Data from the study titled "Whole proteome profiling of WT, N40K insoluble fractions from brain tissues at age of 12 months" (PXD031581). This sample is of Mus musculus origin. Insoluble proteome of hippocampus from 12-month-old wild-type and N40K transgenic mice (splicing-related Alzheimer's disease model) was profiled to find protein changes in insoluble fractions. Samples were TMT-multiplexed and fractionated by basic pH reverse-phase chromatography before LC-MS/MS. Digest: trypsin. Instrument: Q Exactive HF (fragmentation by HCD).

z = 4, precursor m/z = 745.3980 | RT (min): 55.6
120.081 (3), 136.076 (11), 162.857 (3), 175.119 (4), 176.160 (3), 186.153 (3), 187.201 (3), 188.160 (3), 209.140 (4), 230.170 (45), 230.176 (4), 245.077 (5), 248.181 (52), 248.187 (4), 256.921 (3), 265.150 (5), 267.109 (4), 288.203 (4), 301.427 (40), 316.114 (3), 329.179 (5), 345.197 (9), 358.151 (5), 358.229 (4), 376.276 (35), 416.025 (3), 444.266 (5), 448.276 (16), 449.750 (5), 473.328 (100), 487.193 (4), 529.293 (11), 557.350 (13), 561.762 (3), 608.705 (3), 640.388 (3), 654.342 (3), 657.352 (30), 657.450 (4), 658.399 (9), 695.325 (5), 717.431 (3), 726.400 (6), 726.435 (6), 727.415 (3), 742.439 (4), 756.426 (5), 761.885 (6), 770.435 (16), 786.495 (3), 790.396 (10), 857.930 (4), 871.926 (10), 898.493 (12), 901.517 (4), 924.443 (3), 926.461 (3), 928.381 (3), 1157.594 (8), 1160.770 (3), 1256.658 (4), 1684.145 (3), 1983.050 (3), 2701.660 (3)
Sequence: (tmt)-QGNQLQMQVHEGYHVVDEALPK(tmt)
Probability correct: 0.99
Close rivals: none close
Elemental formula: C125[13C]8H210N34[15N]2O39S
Theoretical neutral mass: 2977.5486 Da
Explained intensity: 56%
Bond coverage: 15 of 21
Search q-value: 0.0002
From protein: Next to BRCA1 gene 1 protein (Nbr1, P97432)
Residues: 75-96
Ions assigned: [(136.076, "imm(Y)"), (230.170, "intact tag"), (245.077, "DE internal"), (267.109, "HE internal"), (316.114, "DEA internal"), (358.151, "GYH internal"), (358.229, "b1"), (376.276, "y1"), (473.328, "y2"), (487.193, "HEGY internal"), (529.293, "b3"), (657.352, "b4"), (657.450, "y4"), (742.439, "a5"), (761.885, "b11(2+)"), (770.435, "b5"), (786.495, "y5"), (790.396, "b12(2+)"), (871.926, "b13(2+)"), (898.493, "b6"), (901.517, "y6"), (1157.594, "b8"), (1256.658, "b9")]